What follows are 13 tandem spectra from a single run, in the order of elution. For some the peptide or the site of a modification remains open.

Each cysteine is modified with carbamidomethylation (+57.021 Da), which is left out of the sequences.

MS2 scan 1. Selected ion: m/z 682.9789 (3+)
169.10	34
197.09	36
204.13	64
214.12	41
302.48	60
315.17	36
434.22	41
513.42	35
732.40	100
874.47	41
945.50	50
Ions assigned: 204.13 (y2 +GK), 434.22 (y4 +TE), 732.40 (y8), 874.47 (y10 +AA), 945.50 (y11 +A), 214.12 (b2 +VN), 315.17 (y3-H2O), 197.09 (b2-NH3)
Peptide candidates:
1. VNCAM[+15.9949]CHNVAAAGGALTEGK [probable]

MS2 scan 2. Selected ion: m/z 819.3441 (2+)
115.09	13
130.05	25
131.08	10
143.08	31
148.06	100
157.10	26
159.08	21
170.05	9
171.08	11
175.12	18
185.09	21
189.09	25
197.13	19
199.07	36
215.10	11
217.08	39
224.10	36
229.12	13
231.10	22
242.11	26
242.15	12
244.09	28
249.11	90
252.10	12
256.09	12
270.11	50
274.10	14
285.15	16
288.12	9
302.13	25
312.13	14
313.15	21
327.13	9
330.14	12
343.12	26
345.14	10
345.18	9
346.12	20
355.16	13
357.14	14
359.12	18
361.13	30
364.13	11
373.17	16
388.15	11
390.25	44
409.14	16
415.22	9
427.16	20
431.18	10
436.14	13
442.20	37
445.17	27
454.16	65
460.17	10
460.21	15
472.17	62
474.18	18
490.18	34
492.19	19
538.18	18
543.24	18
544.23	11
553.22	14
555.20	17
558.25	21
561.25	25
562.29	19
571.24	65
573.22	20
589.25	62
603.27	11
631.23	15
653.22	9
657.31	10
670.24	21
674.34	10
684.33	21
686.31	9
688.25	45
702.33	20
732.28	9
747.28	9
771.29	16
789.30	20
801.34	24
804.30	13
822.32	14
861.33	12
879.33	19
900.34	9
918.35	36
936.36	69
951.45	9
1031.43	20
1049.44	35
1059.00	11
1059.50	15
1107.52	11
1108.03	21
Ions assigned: 148.06 (y1 +E), 249.11 (y2 +T), 364.13 (y3 +D), 492.19 (y4 +Q), 822.32 (y8), 879.33 (y9 +G), 936.36 (y10 +G), 1049.44 (y11 +I), 217.08 (b2 +ES), 288.12 (b3 +A), 490.18 (b5 +SD), 589.25 (b6 +V), 702.33 (b7 +I), 130.05 (y1-H2O), 231.10 (y2-H2O), 346.12 (y3-H2O), 474.18 (y4-H2O), 747.28 (y7-H2O), 804.30 (y8-H2O), 861.33 (y9-H2O), 918.35 (y10-H2O), 1031.43 (y11-H2O), 199.07 (b2-H2O), 270.11 (b3-H2O), 357.14 (b4-H2O), 472.17 (b5-H2O), 571.24 (b6-H2O), 684.33 (b7-H2O), 189.09 (a2), 561.25 (a6), 674.34 (a7), 131.08 (internal-SA-CO), 159.08 (internal-SA), 215.10 (internal-DV), 244.09 (internal-DQ), 256.09 (internal-ASD-H2O), 274.10 (internal-ASD), 285.15 (internal-IGGG), 302.13 (internal-SDV), 327.13 (internal-TDQ-H2O), 345.14 (internal-TDQ), 359.12 (internal-DQD), 361.13 (internal-SASD), 373.17 (internal-ASDV), 415.22 (internal-SDVI), 460.17 (internal-TDQD)
Peptide candidates:
1. ESASDVIGGGGTDQDTE [confident]

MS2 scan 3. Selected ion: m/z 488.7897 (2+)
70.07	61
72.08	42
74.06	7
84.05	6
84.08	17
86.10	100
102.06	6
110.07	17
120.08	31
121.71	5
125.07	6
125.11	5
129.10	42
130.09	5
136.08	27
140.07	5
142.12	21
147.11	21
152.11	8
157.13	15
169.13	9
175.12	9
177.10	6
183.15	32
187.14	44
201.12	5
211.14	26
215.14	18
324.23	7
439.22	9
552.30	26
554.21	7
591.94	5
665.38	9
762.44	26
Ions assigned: 147.11 (y1 +K), 439.22 (y3 +YE), 552.30 (y4 +L), 665.38 (y5 +I), 762.44 (y6 +P), 215.14 (b2 +LT), 129.10 (y1-H2O), 130.09 (y1-NH3), 187.14 (a2), 183.15 (internal-PI-CO), 211.14 (internal-PI), 324.23 (internal-PIL), 70.07 (immonium P), 74.06 (immonium T), 84.05 (immonium E-H2O), 84.08 (immonium K-NH3), 86.10 (immonium L/I), 102.06 (immonium E), 136.08 (immonium Y)
Peptide candidates:
1. LTPILYEK [confident]

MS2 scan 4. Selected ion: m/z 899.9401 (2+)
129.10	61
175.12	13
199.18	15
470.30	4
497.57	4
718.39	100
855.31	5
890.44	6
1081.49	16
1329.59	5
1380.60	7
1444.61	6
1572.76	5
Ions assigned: 175.12 (y1 +R), 718.39 (y6), 890.44 (y8 +GD), 1329.59 (y11 +EYM[+15.9949]), 1444.61 (y12 +D), 470.30 (b4), 1081.49 (b9), 199.18 (a2)
Peptide candidates:
1. ILKDEYM[+15.9949]GDPGFLER [probable]

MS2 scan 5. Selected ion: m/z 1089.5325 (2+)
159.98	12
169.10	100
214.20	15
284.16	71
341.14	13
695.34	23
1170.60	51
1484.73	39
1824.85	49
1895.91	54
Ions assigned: 284.16 (y3 +PAP), 695.34 (y7), 1170.60 (b10), 169.10 (y2-H2O), 341.14 (internal-PQD)
Peptide candidates:
1. LREELPTTTEPESPQDAPAP [possible]

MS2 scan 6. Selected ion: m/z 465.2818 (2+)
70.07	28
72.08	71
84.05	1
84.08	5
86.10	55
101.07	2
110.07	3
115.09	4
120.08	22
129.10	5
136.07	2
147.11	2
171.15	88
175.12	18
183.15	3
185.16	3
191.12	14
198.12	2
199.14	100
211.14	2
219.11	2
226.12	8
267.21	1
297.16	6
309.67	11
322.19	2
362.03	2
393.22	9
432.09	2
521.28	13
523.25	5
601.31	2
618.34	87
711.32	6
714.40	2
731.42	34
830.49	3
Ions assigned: 175.12 (y1 +R), 322.19 (y2 +F), 393.22 (y3 +A), 521.28 (y4 +Q), 618.34 (y5 +P), 309.67 (y5++), 731.42 (y6 +L), 830.49 (y7 +V), 199.14 (b2 +VV), 601.31 (y5-NH3), 714.40 (y6-NH3), 171.15 (a2), 183.15 (internal-LP-CO), 191.12 (internal-AF-CO), 198.12 (internal-PQ-CO), 211.14 (internal-LP), 219.11 (internal-AF), 226.12 (internal-PQ), 297.16 (internal-PQA), 70.07 (immonium P), 72.08 (immonium V), 84.05 (immonium Q-NH3), 86.10 (immonium L/I), 101.07 (immonium Q), 120.08 (immonium F)
Peptide candidates:
1. VVLPQAFR [confident]

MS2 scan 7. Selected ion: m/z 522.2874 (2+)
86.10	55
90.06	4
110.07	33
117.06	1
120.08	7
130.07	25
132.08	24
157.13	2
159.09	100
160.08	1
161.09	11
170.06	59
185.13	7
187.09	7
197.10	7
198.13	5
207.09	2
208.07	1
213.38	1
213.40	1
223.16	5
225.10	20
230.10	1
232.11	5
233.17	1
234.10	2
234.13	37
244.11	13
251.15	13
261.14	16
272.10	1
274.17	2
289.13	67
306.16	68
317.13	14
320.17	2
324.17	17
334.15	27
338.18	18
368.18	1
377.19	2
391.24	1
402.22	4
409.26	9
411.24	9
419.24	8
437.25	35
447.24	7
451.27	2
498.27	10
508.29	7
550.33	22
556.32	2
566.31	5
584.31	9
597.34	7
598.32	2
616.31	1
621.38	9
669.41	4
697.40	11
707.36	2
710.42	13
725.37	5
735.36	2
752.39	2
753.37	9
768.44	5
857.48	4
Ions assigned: 90.06 (y1 +A), 161.09 (y2 +A), 274.17 (y3 +I), 411.24 (y4 +H), 498.27 (y5 +S), 597.34 (y6 +V), 710.42 (y7 +L), 857.48 (y8 +F), 334.15 (b2 +WF), 447.24 (b3 +L), 752.39 (b6-H2O), 306.16 (a2), 419.24 (a3), 157.13 (internal-IA-CO), 185.13 (internal-IA), 197.10 (internal-SH-CO), 207.09 (internal-SH-H2O), 223.16 (internal-HI-CO), 225.10 (internal-SH), 251.15 (internal-HI), 320.17 (internal-SHI-H2O), 324.17 (internal-VSH), 338.18 (internal-SHI), 437.25 (internal-LVSH), 86.10 (immonium L/I), 110.07 (immonium H), 120.08 (immonium F), 159.09 (immonium W)
Peptide candidates:
1. WFLVSHIAA [confident]

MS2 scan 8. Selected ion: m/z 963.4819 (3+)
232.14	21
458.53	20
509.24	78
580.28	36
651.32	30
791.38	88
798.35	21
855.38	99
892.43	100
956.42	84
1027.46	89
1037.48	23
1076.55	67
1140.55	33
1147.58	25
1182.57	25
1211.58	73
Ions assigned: 232.14 (y2 +GR), 509.24 (y4 +YN), 580.28 (y5 +A), 651.32 (y6 +A), 798.35 (y7 +M[+15.9949]), 855.38 (y8 +G), 956.42 (y9 +T), 1027.46 (y10 +A), 1140.55 (y11 +L), 1211.58 (y12 +A), 1182.57 (b13), 791.38 (y8-CH4SO), 892.43 (y9-CH4SO), 1076.55 (y11-CH4SO), 1147.58 (y12-CH4SO)
Peptide candidates:
1. GGGSLVTSVATHDPEVAVALATGM[+15.9949]AAYNGR [probable]

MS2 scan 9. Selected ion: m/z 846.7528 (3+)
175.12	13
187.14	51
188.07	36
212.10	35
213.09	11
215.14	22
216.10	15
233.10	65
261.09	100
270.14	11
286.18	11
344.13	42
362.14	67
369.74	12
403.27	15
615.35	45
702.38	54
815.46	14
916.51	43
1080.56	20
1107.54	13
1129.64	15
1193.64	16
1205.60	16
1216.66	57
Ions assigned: 403.27 (y3 +KQK), 615.35 (y5 +PD), 702.38 (y6 +S), 815.46 (y7 +I), 916.51 (y8 +T), 1129.64 (y10 +NV), 1216.66 (y11 +S), 261.09 (b2 +ME), 362.14 (b3 +T), 1080.56 (y20-NH3++), 344.13 (b3-H2O), 233.10 (a2), 187.14 (internal-TL-CO), 213.09 (internal-PD), 215.14 (internal-TL), 216.10 (internal-SQ), 286.18 (internal-TLA)
Peptide candidates:
1. METLASQFEDAVSNVTISPDKQK [probable]

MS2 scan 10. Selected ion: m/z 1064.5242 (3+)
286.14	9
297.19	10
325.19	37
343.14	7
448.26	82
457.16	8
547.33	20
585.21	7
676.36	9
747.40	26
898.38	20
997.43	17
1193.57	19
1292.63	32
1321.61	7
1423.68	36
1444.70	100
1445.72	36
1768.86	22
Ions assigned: 448.26 (y4), 547.33 (y5 +V), 676.36 (y6 +E), 747.40 (y7 +A), 1444.70 (y13), 1768.86 (y16 +PNI), 1193.57 (b11), 1292.63 (b12 +V), 1423.68 (b13 +M), 286.14 (internal-VDA), 325.19 (internal-PNI), 343.14 (internal-MPN), 457.16 (internal-PDDE), 585.21 (internal-PDDEQ)
Peptide candidates:
1. LTKGDEYTVDAVMPNIPDDEQLAEVPFGK [probable]

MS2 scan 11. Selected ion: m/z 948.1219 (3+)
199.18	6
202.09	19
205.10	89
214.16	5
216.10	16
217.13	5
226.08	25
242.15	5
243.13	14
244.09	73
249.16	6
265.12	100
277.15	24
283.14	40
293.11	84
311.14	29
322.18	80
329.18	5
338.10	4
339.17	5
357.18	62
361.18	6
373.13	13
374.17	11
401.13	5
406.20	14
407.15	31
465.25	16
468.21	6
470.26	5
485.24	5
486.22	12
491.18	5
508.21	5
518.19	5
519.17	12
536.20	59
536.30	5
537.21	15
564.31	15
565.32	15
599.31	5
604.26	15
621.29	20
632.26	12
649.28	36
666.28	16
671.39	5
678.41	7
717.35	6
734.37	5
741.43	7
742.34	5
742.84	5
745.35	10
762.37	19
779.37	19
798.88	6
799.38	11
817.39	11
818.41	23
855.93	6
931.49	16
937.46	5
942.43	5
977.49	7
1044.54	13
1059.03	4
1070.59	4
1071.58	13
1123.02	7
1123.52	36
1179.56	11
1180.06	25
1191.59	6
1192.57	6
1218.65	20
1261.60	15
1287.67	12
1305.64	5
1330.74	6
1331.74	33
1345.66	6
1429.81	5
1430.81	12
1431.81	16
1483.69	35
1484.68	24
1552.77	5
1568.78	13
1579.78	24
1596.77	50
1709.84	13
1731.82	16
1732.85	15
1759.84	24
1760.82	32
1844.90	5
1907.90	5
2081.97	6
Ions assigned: 322.18 (y3 +FGV), 485.24 (y4 +Y), 293.11 (b2 +YE), 407.15 (b3 +N), 536.20 (b4 +E), 649.28 (b5 +I), 762.37 (b6 +L), 1345.66 (b11), 1579.78 (b13 +PH), 1123.02 (b18++), 1179.56 (b19++ +L), 818.41 (y13-H2O++), 518.19 (b4-H2O), 519.17 (b4-NH3), 632.26 (b5-NH3), 265.12 (a2), 508.21 (a4), 621.29 (a5), 339.17 (internal-NEI-H2O), 357.18 (internal-NEI), 373.13 (internal-ENE), 374.17 (internal-PFE), 406.20 (internal-YEL), 470.26 (internal-NEIL), 486.22 (internal-ENEI), 666.28 (internal-PFEYE), 779.37 (internal-PFEYEL), 1180.06 (b19++ iso1)
Peptide candidates:
1. YENEILPMAQRPHPFEYELYFGV [probable]

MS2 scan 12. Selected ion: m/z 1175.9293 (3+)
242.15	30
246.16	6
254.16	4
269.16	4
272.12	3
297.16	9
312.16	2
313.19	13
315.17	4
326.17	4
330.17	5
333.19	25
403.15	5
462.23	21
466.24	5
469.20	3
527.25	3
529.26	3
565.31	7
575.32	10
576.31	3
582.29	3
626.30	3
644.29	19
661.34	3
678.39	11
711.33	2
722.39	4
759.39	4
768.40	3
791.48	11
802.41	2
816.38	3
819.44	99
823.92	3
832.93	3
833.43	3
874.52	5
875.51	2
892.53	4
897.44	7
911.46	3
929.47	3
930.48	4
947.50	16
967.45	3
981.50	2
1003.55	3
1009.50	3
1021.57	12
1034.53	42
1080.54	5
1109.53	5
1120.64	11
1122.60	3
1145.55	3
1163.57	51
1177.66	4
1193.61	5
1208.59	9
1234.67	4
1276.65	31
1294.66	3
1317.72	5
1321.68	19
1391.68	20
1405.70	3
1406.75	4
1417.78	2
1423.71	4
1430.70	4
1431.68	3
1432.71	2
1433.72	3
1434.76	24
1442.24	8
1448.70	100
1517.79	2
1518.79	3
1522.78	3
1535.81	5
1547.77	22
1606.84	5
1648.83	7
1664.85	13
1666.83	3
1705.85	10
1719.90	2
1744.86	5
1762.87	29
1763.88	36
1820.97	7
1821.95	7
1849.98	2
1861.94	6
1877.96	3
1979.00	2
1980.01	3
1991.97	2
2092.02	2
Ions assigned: 246.16 (y2 +AR), 333.19 (y3 +S), 462.23 (y4 +E), 575.32 (y5 +L), 722.39 (y6 +F), 819.44 (y7 +P), 947.50 (y8 +Q), 1034.53 (y9 +S), 1163.57 (y10 +E), 582.29 (y10++), 1276.65 (y11 +I), 1391.68 (y12 +D), 1448.70 (y13 +G), 1547.77 (y14 +V), 1648.83 (y15 +T), 1705.85 (y16 +G), 1762.87 (y17 +G), 1861.94 (y18 +V), 2092.02 (y20 +TE), 242.15 (b2 +LQ), 313.19 (b3 +A), 529.26 (b5 +SE), 644.29 (b6 +D), 897.44 (b8 +PR), 1109.53 (b10 +PD), 1208.59 (b11 +V), 1321.68 (b12 +I), 661.34 (b12++), 1434.76 (b13 +I), 1535.81 (b14 +T), 768.40 (b14++), 1664.85 (b15 +E), 832.93 (b15++), 1820.97 (b17 +VG), 1877.96 (b18 +G), 1979.00 (b19 +T), 802.41 (y7-NH3), 929.47 (y8-H2O), 930.48 (y8-NH3), 1145.55 (y10-H2O), 1430.70 (y13-H2O), 1431.68 (y13-NH3), 1744.86 (y17-H2O), 1517.79 (b14-H2O), 1518.79 (b14-NH3), 759.39 (b14-H2O++), 823.92 (b15-H2O++), 981.50 (b19-NH3++), 1849.98 (a18), 254.16 (internal-PR), 272.12 (internal-VGD), 312.16 (internal-PDV), 315.17 (internal-VGGT), 330.17 (internal-TEV), 403.15 (internal-ASED), 466.24 (internal-DPRP), 565.31 (internal-PRPDV), 678.39 (internal-PRPDVI), 833.43 (b15++ iso1), 1763.88 (y17 iso1), 1980.01 (b19 iso1)
Peptide candidates:
1. LQASEDPRPDVIITEVGGTVGDIESQPFLESAR [confident]

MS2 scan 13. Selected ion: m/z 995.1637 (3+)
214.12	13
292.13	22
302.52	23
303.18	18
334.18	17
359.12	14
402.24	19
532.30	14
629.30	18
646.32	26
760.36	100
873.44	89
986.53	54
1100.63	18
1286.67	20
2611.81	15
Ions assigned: 303.18 (y2 +QR), 402.24 (y3 +V), 760.36 (y6 +NDE), 873.44 (y7 +L), 986.53 (y8 +L), 646.32 (b6), 629.30 (b6-NH3), 292.13 (internal-YQ), 334.18 (internal-LYG), 359.12 (internal-NDE)
Peptide candidates:
1. STLMNVLYGLYQADEGEILLNDEVQR [possible]

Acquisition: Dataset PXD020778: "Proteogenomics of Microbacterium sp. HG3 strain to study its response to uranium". In terms of species, the sample is from Microbacterium sp. Sample conditions: strain: HG3. Digestion of the proteins employed trypsin. The spectra were recorded on Q Exactive HF.